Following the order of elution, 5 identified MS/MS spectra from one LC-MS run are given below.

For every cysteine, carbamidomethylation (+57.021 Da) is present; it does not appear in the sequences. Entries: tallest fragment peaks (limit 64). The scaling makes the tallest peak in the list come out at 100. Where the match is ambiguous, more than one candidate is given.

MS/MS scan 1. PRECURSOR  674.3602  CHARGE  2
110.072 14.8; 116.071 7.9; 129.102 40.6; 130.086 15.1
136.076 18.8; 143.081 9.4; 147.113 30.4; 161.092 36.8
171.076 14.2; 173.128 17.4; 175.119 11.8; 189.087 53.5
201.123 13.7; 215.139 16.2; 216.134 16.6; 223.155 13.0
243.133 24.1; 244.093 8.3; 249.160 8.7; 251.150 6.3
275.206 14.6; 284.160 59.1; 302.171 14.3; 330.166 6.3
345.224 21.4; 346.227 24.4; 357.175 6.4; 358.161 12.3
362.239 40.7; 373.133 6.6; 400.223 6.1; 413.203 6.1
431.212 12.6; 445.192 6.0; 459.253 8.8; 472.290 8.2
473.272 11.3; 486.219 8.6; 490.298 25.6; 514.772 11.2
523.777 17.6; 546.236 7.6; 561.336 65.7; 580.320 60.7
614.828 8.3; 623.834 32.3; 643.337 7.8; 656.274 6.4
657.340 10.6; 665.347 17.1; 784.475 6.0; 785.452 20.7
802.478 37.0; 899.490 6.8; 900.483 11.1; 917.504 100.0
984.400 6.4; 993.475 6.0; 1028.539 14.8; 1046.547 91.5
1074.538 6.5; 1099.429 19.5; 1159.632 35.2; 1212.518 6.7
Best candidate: TSLEDQLAQSKK (confident, 99%)
Interpreted peaks:
110.072 14.8 "?"; 116.071 7.9 "?"; 129.102 40.6 "y1-H2O"; 130.086 15.1 "y1-NH3"
136.076 18.8 "?"; 143.081 9.4 "?"; 147.113 30.4 "y1"; 161.092 36.8 "a2"
171.076 14.2 "b2-H2O"; 173.128 17.4 "internal-SL-CO"; 175.119 11.8 "?"; 189.087 53.5 "b2"
201.123 13.7 "internal-SL"; 215.139 16.2 "internal-LE-CO"; 216.134 16.6 "internal-SK"; 223.155 13.0 "?"
243.133 24.1 "internal-LE"; 244.093 8.3 "internal-DQ"; 249.160 8.7 "?"; 251.150 6.3 "?"
275.206 14.6 "y2"; 284.160 59.1 "b3-H2O"; 302.171 14.3 "b3"; 330.166 6.3 "internal-SLE"
345.224 21.4 "?"; 346.227 24.4 "?"; 357.175 6.4 "internal-DQL"; 358.161 12.3 "internal-LED"
362.239 40.7 "y3"; 373.133 6.6 "internal-EDQ"; 400.223 6.1 "?"; 413.203 6.1 "b4-H2O"
431.212 12.6 "b4"; 445.192 6.0 "internal-SLED"; 459.253 8.8 "y8^2"; 472.290 8.2 "y4-H2O"
473.272 11.3 "y4-NH3"; 486.219 8.6 "internal-LEDQ"; 490.298 25.6 "y4"; 514.772 11.2 "y9-H2O^2"
523.777 17.6 "y9^2"; 546.236 7.6 "b5"; 561.336 65.7 "y5"; 580.320 60.7 "y10^2"
614.828 8.3 "y11-H2O^2"; 623.834 32.3 "y11^2"; 643.337 7.8 "?"; 656.274 6.4 "?"
657.340 10.6 "?"; 665.347 17.1 "?"; 784.475 6.0 "?"; 785.452 20.7 "y7-NH3"
802.478 37.0 "y7"; 899.490 6.8 "y8-H2O"; 900.483 11.1 "y8-NH3"; 917.504 100.0 "y8"
984.400 6.4 "?"; 993.475 6.0 "?"; 1028.539 14.8 "y9-H2O"; 1046.547 91.5 "y9"
1074.538 6.5 "?"; 1099.429 19.5 "?"; 1159.632 35.2 "y10"; 1212.518 6.7 "?"

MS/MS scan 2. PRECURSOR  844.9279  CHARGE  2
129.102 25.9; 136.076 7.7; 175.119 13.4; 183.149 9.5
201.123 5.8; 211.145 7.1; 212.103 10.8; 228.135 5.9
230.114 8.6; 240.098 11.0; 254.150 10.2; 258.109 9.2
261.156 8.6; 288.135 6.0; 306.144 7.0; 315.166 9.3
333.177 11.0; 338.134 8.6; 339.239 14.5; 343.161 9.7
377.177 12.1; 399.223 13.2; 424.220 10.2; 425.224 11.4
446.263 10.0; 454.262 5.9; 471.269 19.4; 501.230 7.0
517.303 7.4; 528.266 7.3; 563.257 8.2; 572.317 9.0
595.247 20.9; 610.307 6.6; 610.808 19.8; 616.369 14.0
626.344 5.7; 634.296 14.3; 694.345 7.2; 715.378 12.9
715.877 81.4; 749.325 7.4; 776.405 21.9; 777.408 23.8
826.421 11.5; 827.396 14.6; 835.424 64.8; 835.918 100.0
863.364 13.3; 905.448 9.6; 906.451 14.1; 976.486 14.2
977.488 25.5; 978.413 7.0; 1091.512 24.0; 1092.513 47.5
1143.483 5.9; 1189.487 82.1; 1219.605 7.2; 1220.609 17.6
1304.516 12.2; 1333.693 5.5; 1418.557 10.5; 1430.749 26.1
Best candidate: QEPLKDAEGFTPAQR isolated at M+2 (confident, 99%)
Interpreted peaks:
129.102 25.9 "?"; 136.076 7.7 "?"; 175.119 13.4 "y1"; 183.149 9.5 "?"
201.123 5.8 "?"; 211.145 7.1 "?"; 212.103 10.8 "?"; 228.135 5.9 "?"
230.114 8.6 "a2"; 240.098 11.0 "b2-H2O"; 254.150 10.2 "?"; 258.109 9.2 "b2"
261.156 8.6 "?"; 288.135 6.0 "internal-GFT-H2O"; 306.144 7.0 "internal-GFT"; 315.166 9.3 "internal-KDA"
333.177 11.0 "?"; 338.134 8.6 "b3-NH3"; 339.239 14.5 "internal-PLK"; 343.161 9.7 "?"
377.177 12.1 "?"; 399.223 13.2 "?"; 424.220 10.2 "?"; 425.224 11.4 "?"
446.263 10.0 "?"; 454.262 5.9 "?"; 471.269 19.4 "y4"; 501.230 7.0 "?"
517.303 7.4 "?"; 528.266 7.3 "?"; 563.257 8.2 "?"; 572.317 9.0 "y5"
595.247 20.9 "?"; 610.307 6.6 "y11^2"; 610.808 19.8 "y11^2 M+1"; 616.369 14.0 "?"
626.344 5.7 "?"; 634.296 14.3 "?"; 694.345 7.2 "b6-NH3"; 715.378 12.9 "y13^2"
715.877 81.4 "y13^2 M+1"; 749.325 7.4 "?"; 776.405 21.9 "y7"; 777.408 23.8 "y7 M+1"
826.421 11.5 "?"; 827.396 14.6 "?"; 835.424 64.8 "?"; 835.918 100.0 "?"
863.364 13.3 "?"; 905.448 9.6 "y8"; 906.451 14.1 "y8 M+1"; 976.486 14.2 "y9"
977.488 25.5 "y9 M+1"; 978.413 7.0 "?"; 1091.512 24.0 "y10"; 1092.513 47.5 "y10 M+1"
1143.483 5.9 "?"; 1189.487 82.1 "?"; 1219.605 7.2 "y11"; 1220.609 17.6 "y11 M+1"
1304.516 12.2 "?"; 1333.693 5.5 "?"; 1418.557 10.5 "?"; 1430.749 26.1 "?"

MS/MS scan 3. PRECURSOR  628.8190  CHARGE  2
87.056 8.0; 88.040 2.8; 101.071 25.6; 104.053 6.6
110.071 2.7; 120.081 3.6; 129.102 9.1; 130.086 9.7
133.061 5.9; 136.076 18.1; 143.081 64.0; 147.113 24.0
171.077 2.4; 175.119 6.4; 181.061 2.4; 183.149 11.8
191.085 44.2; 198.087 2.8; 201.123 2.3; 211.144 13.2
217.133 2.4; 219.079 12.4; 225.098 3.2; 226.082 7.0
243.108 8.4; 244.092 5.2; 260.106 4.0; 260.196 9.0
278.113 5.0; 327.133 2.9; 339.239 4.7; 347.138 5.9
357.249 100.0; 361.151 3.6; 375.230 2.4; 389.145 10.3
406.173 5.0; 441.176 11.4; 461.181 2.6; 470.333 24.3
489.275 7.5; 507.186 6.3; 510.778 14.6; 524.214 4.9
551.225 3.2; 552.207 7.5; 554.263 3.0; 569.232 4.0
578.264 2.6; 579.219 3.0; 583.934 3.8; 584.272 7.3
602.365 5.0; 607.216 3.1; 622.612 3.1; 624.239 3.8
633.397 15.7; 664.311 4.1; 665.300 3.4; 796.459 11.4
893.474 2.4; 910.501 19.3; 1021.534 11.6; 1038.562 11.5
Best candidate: SMQNYYLPLK (confident, 99%)
Interpreted peaks:
87.056 8.0 "Imm-N"; 88.040 2.8 "?"; 101.071 25.6 "Imm-Q"; 104.053 6.6 "Imm-M"
110.071 2.7 "?"; 120.081 3.6 "?"; 129.102 9.1 "y1-H2O"; 130.086 9.7 "y1-NH3"
133.061 5.9 "?"; 136.076 18.1 "Imm-Y"; 143.081 64.0 "?"; 147.113 24.0 "y1"
171.077 2.4 "?"; 175.119 6.4 "?"; 181.061 2.4 "?"; 183.149 11.8 "internal-LP-CO"
191.085 44.2 "a2"; 198.087 2.8 "?"; 201.123 2.3 "?"; 211.144 13.2 "internal-LP"
217.133 2.4 "?"; 219.079 12.4 "b2"; 225.098 3.2 "?"; 226.082 7.0 "?"
243.108 8.4 "internal-QN"; 244.092 5.2 "?"; 260.106 4.0 "internal-MQ"; 260.196 9.0 "y2"
278.113 5.0 "internal-NY"; 327.133 2.9 "internal-YY"; 339.239 4.7 "y3-H2O"; 347.138 5.9 "b3"
357.249 100.0 "y3"; 361.151 3.6 "?"; 375.230 2.4 "?"; 389.145 10.3 "?"
406.173 5.0 "internal-QNY"; 441.176 11.4 "internal-NYY"; 461.181 2.6 "b4"; 470.333 24.3 "y4"
489.275 7.5 "?"; 507.186 6.3 "?"; 510.778 14.6 "?"; 524.214 4.9 "?"
551.225 3.2 "?"; 552.207 7.5 "?"; 554.263 3.0 "internal-NYYL"; 569.232 4.0 "internal-QNYY"
578.264 2.6 "?"; 579.219 3.0 "?"; 583.934 3.8 "?"; 584.272 7.3 "?"
602.365 5.0 "?"; 607.216 3.1 "b5-NH3"; 622.612 3.1 "?"; 624.239 3.8 "b5"
633.397 15.7 "y5"; 664.311 4.1 "?"; 665.300 3.4 "?"; 796.459 11.4 "y6"
893.474 2.4 "y7-NH3"; 910.501 19.3 "y7"; 1021.534 11.6 "y8-NH3"; 1038.562 11.5 "y8"

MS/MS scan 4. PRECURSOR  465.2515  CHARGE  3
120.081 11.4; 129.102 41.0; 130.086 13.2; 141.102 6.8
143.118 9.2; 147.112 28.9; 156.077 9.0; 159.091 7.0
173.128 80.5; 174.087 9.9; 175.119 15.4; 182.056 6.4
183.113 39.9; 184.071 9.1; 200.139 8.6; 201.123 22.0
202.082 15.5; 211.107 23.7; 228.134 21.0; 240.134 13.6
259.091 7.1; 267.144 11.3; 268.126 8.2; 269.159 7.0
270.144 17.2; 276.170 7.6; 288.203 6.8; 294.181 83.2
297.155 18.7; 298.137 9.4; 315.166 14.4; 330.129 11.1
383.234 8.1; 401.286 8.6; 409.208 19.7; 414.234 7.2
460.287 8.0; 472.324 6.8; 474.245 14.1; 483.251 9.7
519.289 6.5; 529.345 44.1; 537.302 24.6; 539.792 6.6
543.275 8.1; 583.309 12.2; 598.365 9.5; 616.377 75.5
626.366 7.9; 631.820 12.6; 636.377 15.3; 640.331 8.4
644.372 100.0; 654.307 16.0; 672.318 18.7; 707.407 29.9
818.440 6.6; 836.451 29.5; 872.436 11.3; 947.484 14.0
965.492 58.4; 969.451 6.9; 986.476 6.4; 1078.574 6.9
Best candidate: LNSIEEAVKDFK isolated at M+1 (confident, 99%)
Interpreted peaks:
120.081 11.4 "Imm-F"; 129.102 41.0 "y1-H2O"; 130.086 13.2 "y1-NH3"; 141.102 6.8 "?"
143.118 9.2 "?"; 147.112 28.9 "y1"; 156.077 9.0 "?"; 159.091 7.0 "?"
173.128 80.5 "internal-SI-CO"; 174.087 9.9 "internal-NS-CO"; 175.119 15.4 "?"; 182.056 6.4 "?"
183.113 39.9 "internal-SI-H2O"; 184.071 9.1 "internal-NS-H2O"; 200.139 8.6 "a2"; 201.123 22.0 "internal-SI"
202.082 15.5 "internal-NS"; 211.107 23.7 "b2-NH3"; 228.134 21.0 "b2"; 240.134 13.6 "?"
259.091 7.1 "internal-EE"; 267.144 11.3 "?"; 268.126 8.2 "?"; 269.159 7.0 "?"
270.144 17.2 "?"; 276.170 7.6 "y2-H2O"; 288.203 6.8 "?"; 294.181 83.2 "y2"
297.155 18.7 "b3-H2O"; 298.137 9.4 "b3-NH3"; 315.166 14.4 "b3"; 330.129 11.1 "internal-EEA"
383.234 8.1 "?"; 401.286 8.6 "?"; 409.208 19.7 "y3"; 414.234 7.2 "internal-AVKD"
460.287 8.0 "?"; 472.324 6.8 "?"; 474.245 14.1 "y8-H2O^2"; 483.251 9.7 "y8^2"
519.289 6.5 "y4-H2O"; 529.345 44.1 "?"; 537.302 24.6 "y4"; 539.792 6.6 "y9^2"
543.275 8.1 "?"; 583.309 12.2 "y10^2"; 598.365 9.5 "?"; 616.377 75.5 "?"
626.366 7.9 "?"; 631.820 12.6 "y11-NH3^2"; 636.377 15.3 "y5"; 640.331 8.4 "y11^2"
644.372 100.0 "?"; 654.307 16.0 "?"; 672.318 18.7 "?"; 707.407 29.9 "y6"
818.440 6.6 "y7-H2O"; 836.451 29.5 "y7"; 872.436 11.3 "?"; 947.484 14.0 "y8-H2O"
965.492 58.4 "y8"; 969.451 6.9 "?"; 986.476 6.4 "?"; 1078.574 6.9 "y9"

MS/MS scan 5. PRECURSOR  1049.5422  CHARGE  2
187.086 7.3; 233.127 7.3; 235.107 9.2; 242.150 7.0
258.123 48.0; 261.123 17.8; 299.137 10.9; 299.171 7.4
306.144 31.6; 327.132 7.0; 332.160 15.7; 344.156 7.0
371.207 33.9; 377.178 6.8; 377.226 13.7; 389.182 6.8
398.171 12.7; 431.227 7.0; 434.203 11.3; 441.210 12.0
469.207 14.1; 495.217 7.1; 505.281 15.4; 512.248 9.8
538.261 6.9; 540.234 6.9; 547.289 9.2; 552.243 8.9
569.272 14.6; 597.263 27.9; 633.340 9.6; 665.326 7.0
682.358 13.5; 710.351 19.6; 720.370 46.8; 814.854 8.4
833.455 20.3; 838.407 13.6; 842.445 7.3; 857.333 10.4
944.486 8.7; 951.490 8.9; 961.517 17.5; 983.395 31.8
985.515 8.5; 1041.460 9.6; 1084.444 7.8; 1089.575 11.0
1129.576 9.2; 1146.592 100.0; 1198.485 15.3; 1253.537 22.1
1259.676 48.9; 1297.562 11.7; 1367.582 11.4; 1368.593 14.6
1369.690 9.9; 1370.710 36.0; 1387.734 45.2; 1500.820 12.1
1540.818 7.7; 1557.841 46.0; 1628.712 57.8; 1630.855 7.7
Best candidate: AAYYAGIQIGQQISQQMVK isolated at M+1 (confident, 99%)
Interpreted peaks:
187.086 7.3 "?"; 233.127 7.3 "?"; 235.107 9.2 "internal-AY"; 242.150 7.0 "internal-IQ"
258.123 48.0 "?"; 261.123 17.8 "?"; 299.137 10.9 "internal-YY-CO"; 299.171 7.4 "internal-GIQ"
306.144 31.6 "b3"; 327.132 7.0 "internal-YY"; 332.160 15.7 "?"; 344.156 7.0 "internal-SQQ"
371.207 33.9 "?"; 377.178 6.8 "?"; 377.226 13.7 "?"; 389.182 6.8 "?"
398.171 12.7 "internal-AYY"; 431.227 7.0 "?"; 434.203 11.3 "?"; 441.210 12.0 "a4"
469.207 14.1 "b4"; 495.217 7.1 "?"; 505.281 15.4 "y4"; 512.248 9.8 "?"
538.261 6.9 "?"; 540.234 6.9 "?"; 547.289 9.2 "?"; 552.243 8.9 "?"
569.272 14.6 "a6"; 597.263 27.9 "b6"; 633.340 9.6 "y5"; 665.326 7.0 "?"
682.358 13.5 "a7"; 710.351 19.6 "b7"; 720.370 46.8 "y6"; 814.854 8.4 "?"
833.455 20.3 "y7"; 838.407 13.6 "b8"; 842.445 7.3 "?"; 857.333 10.4 "?"
944.486 8.7 "y8-NH3"; 951.490 8.9 "b9"; 961.517 17.5 "y8"; 983.395 31.8 "?"
985.515 8.5 "?"; 1041.460 9.6 "?"; 1084.444 7.8 "?"; 1089.575 11.0 "y9"
1129.576 9.2 "y10-NH3"; 1146.592 100.0 "y10"; 1198.485 15.3 "?"; 1253.537 22.1 "?"
1259.676 48.9 "y11"; 1297.562 11.7 "?"; 1367.582 11.4 "?"; 1368.593 14.6 "?"
1369.690 9.9 "?"; 1370.710 36.0 "y12-NH3"; 1387.734 45.2 "y12"; 1500.820 12.1 "y13"
1540.818 7.7 "y14-NH3"; 1557.841 46.0 "y14"; 1628.712 57.8 "?"; 1630.855 7.7 "?"

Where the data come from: Sampled organism(s): Segatella baroniae B14. Protein extraction, SDS-PAGE, in-gel tryptic digest, STAGE tips; nano-LC (C18, 110 min gradient) on Q Exactive HF-X, label-free quantification with MaxQuant. Sample details: strain: B14; material: cells; medium: M2-B. The digestion used trypsin. How were the ions fragmented? By HCD.